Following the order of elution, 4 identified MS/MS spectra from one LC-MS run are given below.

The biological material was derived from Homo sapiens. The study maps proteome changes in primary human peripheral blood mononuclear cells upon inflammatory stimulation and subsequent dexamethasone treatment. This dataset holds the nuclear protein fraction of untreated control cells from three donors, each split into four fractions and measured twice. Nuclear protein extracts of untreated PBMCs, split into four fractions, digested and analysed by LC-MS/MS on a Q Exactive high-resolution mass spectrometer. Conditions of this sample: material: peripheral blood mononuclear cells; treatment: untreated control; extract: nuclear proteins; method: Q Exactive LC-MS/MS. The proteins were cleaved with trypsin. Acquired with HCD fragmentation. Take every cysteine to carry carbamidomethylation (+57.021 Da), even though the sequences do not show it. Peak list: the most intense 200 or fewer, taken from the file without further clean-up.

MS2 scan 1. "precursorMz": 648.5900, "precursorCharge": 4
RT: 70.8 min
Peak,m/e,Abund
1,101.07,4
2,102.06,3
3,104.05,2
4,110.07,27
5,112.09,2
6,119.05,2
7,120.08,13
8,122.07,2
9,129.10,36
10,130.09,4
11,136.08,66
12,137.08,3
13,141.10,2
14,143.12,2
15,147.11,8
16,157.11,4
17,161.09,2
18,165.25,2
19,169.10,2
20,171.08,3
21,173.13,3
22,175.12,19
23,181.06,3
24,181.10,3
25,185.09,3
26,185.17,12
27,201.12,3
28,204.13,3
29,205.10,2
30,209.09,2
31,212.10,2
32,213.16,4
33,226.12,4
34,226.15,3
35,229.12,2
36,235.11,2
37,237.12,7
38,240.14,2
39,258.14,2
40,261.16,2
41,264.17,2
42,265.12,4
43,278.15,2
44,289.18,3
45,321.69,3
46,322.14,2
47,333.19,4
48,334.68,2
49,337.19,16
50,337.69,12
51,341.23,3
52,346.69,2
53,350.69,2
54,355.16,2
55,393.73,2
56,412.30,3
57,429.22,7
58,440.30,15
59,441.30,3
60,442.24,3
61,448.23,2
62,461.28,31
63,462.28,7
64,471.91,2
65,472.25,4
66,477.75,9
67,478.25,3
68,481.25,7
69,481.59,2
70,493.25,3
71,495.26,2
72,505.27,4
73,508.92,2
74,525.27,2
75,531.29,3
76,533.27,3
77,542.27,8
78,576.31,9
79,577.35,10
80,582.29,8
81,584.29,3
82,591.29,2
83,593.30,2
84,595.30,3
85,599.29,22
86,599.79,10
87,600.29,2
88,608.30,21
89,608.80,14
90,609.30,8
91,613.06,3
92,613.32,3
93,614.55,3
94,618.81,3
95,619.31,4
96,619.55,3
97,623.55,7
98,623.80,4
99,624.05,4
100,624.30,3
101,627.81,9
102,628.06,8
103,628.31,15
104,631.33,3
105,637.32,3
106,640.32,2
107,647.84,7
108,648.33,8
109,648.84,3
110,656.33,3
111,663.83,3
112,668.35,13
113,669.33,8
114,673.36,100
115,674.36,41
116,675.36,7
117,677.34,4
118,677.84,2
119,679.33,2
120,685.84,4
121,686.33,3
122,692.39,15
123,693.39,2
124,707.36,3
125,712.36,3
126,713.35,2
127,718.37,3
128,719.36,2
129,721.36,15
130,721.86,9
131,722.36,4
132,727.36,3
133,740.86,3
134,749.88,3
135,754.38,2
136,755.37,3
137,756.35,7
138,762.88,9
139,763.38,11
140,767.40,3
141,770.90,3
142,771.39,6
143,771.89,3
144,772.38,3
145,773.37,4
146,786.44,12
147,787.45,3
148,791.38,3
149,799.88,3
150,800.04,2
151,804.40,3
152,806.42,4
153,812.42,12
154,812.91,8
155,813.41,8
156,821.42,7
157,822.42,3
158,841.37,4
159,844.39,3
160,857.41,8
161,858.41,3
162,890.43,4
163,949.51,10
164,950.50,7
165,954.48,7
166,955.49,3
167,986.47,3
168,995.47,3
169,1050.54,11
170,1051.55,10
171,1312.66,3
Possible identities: {"RAIVHDNKDGTYAVTYIPDKTGR picked at isotope +1": 0.90}
Mods: none | Elemental formula: C113H180N34O36 | Species: Homo sapiens | Precursor neutral mass: 2590.331 Da (M+1 peak) | Stretches of unproven order: R1-I3, K8-D9, G10-Y12, T21-G22
What each peak is:
mz,ion
110.07,imm. H
112.09,imm. R-NH3
136.08,imm. Y
137.08,imm. Y M+1
157.11,y1-H2O
173.13,int(VT-CO)
175.12,y1
185.17,int(IV-CO)
201.12,int(VT)
213.16,int(IV)
235.11,int(YA)
237.12,int(TY-CO)
265.12,int(TY)
289.18,b5++
322.14,int(GTY)
333.19,y3
337.19,y6++
337.69,y6++ M+1
341.23,b3
346.69,b6++
393.73,y7++
412.30,a4
440.30,b4
441.30,b4 M+1
461.28,y4
462.28,y4 M+1
481.25,b13+++
525.27,b9++
576.31,y5
577.35,b5
595.30,b11-H2O++
656.33,y6-NH3
673.36,y6
674.36,y6 M+1
675.36,y6 M+2
677.34,b12-NH3++
677.84,b12-NH3++ M+1
685.84,b12++
692.39,b6
693.39,b6 M+1
712.36,b13-H2O++
721.36,b13++
762.88,y14-NH3++
763.38,y14-NH3++ M+1
770.90,b14++
771.39,y14++
771.89,y14++ M+1
786.44,y7
787.45,y7 M+1
806.42,b7
812.42,b15-H2O++
812.91,b15-NH3++
813.41,b15-NH3++ M+1
821.42,b15++
949.51,y8
950.50,b17-H2O++
1050.54,y9

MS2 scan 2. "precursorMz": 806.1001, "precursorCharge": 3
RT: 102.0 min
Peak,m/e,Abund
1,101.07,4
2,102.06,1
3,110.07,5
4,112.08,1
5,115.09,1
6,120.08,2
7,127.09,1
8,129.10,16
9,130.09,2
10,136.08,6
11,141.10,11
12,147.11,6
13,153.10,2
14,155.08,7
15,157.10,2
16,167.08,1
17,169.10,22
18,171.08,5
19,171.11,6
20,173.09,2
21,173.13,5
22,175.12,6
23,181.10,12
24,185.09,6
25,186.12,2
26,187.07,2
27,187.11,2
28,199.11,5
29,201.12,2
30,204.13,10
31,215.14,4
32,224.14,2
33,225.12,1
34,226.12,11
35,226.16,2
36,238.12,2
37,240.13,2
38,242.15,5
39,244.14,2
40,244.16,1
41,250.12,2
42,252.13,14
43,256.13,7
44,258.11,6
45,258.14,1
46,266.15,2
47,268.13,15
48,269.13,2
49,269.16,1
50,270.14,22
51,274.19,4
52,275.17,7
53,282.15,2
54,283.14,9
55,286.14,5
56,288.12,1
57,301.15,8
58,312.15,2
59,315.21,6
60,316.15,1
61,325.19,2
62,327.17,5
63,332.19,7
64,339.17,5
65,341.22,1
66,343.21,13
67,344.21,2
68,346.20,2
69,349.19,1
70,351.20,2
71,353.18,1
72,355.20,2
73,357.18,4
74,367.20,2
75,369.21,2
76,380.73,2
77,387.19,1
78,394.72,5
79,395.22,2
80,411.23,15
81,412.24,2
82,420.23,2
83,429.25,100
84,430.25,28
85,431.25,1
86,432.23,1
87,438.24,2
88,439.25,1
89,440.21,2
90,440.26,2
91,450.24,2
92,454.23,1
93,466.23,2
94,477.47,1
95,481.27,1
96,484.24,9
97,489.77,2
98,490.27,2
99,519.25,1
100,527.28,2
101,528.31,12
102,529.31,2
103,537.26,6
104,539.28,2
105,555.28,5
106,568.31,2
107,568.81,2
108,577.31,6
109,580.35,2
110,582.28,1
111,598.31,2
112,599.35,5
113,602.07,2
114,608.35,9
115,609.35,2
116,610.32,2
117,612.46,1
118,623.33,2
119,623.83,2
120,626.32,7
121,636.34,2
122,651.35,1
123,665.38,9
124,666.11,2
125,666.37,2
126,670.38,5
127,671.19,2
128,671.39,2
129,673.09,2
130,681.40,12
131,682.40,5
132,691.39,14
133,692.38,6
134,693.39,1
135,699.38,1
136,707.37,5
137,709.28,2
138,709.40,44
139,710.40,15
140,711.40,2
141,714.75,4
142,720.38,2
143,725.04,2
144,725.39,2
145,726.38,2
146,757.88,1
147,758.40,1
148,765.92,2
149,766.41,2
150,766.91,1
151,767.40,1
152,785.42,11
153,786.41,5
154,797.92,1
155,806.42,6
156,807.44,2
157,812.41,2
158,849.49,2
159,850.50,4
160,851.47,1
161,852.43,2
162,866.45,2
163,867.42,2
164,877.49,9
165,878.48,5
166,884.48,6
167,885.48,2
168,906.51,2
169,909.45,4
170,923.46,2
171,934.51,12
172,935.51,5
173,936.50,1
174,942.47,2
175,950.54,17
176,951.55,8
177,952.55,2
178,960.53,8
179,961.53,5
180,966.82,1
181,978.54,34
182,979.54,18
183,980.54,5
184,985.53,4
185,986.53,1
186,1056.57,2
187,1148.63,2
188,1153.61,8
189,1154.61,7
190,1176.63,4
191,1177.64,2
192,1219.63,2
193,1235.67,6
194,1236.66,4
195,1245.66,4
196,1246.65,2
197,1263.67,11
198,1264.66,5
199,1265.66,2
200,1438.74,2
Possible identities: {"RSVPPATPATPTSPATVDAAVPGAGK": 0.99}
Mods: none | Elemental formula: C105H174N30O35 | Precursor error: +1.1 ppm | Species: Homo sapiens | Precursor neutral mass: 2415.278 Da | Stretches of unproven order: R1-S2, P8-A9, P11-T12
What each peak is:
mz,ion
127.09,int(PG-CO)
129.10,y1-H2O
130.09,y1-NH3
141.10,int(PA-CO)
147.11,y1
155.08,int(PG)
157.10,int(SP-CO)
167.08,int(SP-H2O)
169.10,int(PA)
171.11,int(AV)
173.09,int(AT)
173.13,int(TV-CO)
181.10,int(TP-H2O)
185.09,int(SP)
186.12,y2-H2O
187.07,int(DA)
187.11,y2-NH3
199.11,int(TP)
201.12,int(TV)
204.13,y2
226.12,int(PGA)
238.12,int(SPA-H2O)
242.15,int(AAV)
244.14,b2
252.13,int(PAT-H2O)
256.13,int(SPA)
258.11,int(DAA)
258.14,y3-NH3
266.15,int(PPA)
268.13,int(PTS-H2O)
269.13,int(PTS-H2O) M+1
269.16,b5++
270.14,int(PAT)
275.17,y3
283.14,int(PGAG)
286.14,int(PTS)
315.21,a3
316.15,int(TVD)
325.19,int(AVPG)
332.19,y4
343.21,b3
344.21,b3 M+1
346.20,b7-H2O++
355.20,b7++
357.18,int(TSPA)
367.20,int(PPAT)
369.21,int(PATV)
387.19,int(TPTS)
394.72,b8-H2O++
395.22,b8-H2O++ M+1
429.25,y5
430.25,y5 M+1
431.25,y5 M+2
438.24,int(PATPA)
439.25,b9++
440.26,b4
454.23,int(PTSPA)
481.27,b10-NH3++
484.24,int(PATVD)
489.77,b10++
490.27,b10++ M+1
528.31,y6
555.28,int(PATPTS)
568.31,y13-H2O++
577.31,y13++
580.35,a6
599.35,y7
608.35,b6
609.35,b6 M+1
623.33,b13-H2O++
623.83,b13-NH3++
670.38,y8
671.39,y8 M+1
681.40,a7
682.40,a7 M+1
691.39,b7-H2O
692.38,b7-NH3
693.39,b7-NH3 M+1
707.37,b15-H2O++
709.40,b7
710.40,b7 M+1
711.40,b7 M+2
758.40,b16-NH3++
767.40,y9-H2O
785.42,y9
849.49,a9
877.49,b9
884.48,y10
885.48,y10 M+1
950.54,a10
951.55,a10 M+1
952.55,a10 M+2
960.53,b10-H2O
961.53,b10-H2O M+1
978.54,b10
979.54,b10 M+1
980.54,b10 M+2
985.53,y11
986.53,y11 M+1
1056.57,y12
1153.61,y13
1154.61,y13 M+1
1176.63,b12
1177.64,b12 M+1
1235.67,a13
1236.66,a13 M+1
1245.66,b13-H2O
1246.65,b13-H2O M+1
1263.67,b13
1438.74,y16

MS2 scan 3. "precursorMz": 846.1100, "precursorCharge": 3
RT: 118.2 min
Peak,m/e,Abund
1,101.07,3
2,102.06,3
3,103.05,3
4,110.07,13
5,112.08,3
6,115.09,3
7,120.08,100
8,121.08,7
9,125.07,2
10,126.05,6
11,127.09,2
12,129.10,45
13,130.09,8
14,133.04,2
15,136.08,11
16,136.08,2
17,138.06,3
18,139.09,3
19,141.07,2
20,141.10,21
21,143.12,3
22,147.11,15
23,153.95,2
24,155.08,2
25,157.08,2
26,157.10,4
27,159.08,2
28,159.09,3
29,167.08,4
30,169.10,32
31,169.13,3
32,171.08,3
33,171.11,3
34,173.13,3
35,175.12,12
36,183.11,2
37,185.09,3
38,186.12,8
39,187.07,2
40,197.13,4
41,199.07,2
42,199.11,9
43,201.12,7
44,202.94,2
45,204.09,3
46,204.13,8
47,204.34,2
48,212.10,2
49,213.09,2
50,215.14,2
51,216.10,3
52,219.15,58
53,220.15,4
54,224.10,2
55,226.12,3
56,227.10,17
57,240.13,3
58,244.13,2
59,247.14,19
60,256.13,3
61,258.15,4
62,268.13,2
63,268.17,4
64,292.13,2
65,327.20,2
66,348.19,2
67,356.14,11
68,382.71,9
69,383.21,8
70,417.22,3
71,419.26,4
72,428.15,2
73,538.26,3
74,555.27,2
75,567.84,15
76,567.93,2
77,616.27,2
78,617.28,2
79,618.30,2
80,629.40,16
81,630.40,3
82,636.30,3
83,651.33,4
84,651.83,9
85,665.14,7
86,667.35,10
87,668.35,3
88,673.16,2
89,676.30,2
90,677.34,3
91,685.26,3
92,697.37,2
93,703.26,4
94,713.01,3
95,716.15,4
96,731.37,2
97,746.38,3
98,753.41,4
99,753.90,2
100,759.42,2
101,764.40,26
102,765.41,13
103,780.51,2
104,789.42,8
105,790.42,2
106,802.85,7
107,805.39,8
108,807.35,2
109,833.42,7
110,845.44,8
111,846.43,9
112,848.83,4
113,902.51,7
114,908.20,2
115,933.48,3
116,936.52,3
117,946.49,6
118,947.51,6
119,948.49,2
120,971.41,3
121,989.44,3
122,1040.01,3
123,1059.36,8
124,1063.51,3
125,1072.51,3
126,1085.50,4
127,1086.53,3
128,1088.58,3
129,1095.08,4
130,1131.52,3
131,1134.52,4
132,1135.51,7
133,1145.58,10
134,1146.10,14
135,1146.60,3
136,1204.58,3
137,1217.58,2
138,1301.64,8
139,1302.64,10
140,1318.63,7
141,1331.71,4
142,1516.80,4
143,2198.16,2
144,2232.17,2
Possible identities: {"FVTSNTQELGKDKWLCPLSGKK": 0.90}
Mods: only the fixed ones | Elemental formula: C113H182N30O34S | Precursor error: -2.9 ppm | Species: Homo sapiens | Precursor neutral mass: 2535.308 Da | Stretches of unproven order: F1-V2, S4-L9, G10-K11, D12-K13, P17-L18, S19-K21
What each peak is:
mz,ion
101.07,imm. Q
102.06,imm. E
120.08,imm. F
121.08,imm. F M+1
129.10,y1-H2O
130.09,y1-NH3
133.04,imm. C(cam)
147.11,y1
159.09,imm. W
219.15,a2
220.15,a2 M+1
240.13,int(LSG-H2O)
247.14,b2
258.15,int(LSG)
348.19,b3
417.22,b4-H2O
419.26,y4
629.40,y6
630.40,y6 M+1
651.83,b12-H2O++
789.42,y7
790.42,y7 M+1
902.51,y8
1088.58,y9
1095.08,y19++
1145.58,y20++
1302.64,b12-H2O
1331.71,y11
1516.80,y13

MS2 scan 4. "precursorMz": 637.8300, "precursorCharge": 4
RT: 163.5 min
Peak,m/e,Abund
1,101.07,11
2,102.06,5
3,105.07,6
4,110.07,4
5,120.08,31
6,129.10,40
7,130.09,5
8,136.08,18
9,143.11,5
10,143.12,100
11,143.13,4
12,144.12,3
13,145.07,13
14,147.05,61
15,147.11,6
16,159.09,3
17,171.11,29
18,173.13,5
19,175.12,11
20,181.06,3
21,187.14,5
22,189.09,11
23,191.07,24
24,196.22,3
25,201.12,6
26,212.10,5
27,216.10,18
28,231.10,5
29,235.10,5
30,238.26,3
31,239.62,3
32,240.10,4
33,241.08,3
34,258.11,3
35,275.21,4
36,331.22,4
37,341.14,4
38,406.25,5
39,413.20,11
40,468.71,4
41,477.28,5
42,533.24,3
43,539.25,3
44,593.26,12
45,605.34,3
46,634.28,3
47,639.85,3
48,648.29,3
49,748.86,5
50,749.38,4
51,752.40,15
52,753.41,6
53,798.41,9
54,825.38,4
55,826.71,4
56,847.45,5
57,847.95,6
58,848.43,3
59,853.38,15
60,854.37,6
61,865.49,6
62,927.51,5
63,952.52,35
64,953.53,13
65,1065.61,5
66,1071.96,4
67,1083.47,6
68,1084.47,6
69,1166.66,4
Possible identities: {"AVTGYRDPYTEQTISLFQAMKK picked at isotope +1": 0.90}
Mods: none | Elemental formula: C114H179N29O35S | Species: Homo sapiens | Precursor neutral mass: 2547.291 Da (M+1 peak) | Stretches of unproven order: A1-V2, T3-Q12
What each peak is:
mz,ion
101.07,imm. Q
102.06,imm. E
120.08,imm. F
129.10,y1-H2O
130.09,y1-NH3
136.08,imm. Y
143.12,a2
144.12,a2 M+1
147.11,y1
171.11,b2
173.13,int(VT-CO)
201.12,int(VT)
231.10,int(TE)
240.10,int(EQ-H2O)
258.11,int(EQ)
275.21,y2
406.25,y3
477.28,y4
605.34,y5
752.40,y6
753.41,y6 M+1
865.49,y7
952.52,y8
953.53,y8 M+1
1065.61,y9
1166.66,y10